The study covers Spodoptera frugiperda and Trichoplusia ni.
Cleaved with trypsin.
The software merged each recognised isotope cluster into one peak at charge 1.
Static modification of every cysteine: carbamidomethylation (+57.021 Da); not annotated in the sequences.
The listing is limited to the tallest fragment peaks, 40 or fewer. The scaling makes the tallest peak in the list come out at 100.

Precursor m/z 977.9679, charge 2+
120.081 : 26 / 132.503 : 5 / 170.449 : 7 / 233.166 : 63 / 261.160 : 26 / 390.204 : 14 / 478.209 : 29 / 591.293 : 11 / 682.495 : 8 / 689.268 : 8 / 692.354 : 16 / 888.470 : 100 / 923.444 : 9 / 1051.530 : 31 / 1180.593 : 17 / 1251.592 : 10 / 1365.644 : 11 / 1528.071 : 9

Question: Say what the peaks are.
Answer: y4 = 478.21, y5 = 591.29, y6 = 692.35, y8 = 888.47, y9 = 1051.53, y10 = 1180.59, y11 = 1251.59, y12 = 1365.64, b2 = 261.16, b3 = 390.20, a2 = 233.17, immonium F = 120.08

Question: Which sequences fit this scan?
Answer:
#1 FIEAENAEYPVTISDEK	0.99

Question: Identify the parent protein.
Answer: L-2-hydroxyglutarate dehydrogenase, mitochondrial (LOC113497247, A0A7E5VW01, Trichoplusia ni), residues 214 to 230.

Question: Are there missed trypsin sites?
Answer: Missed cleavages: none.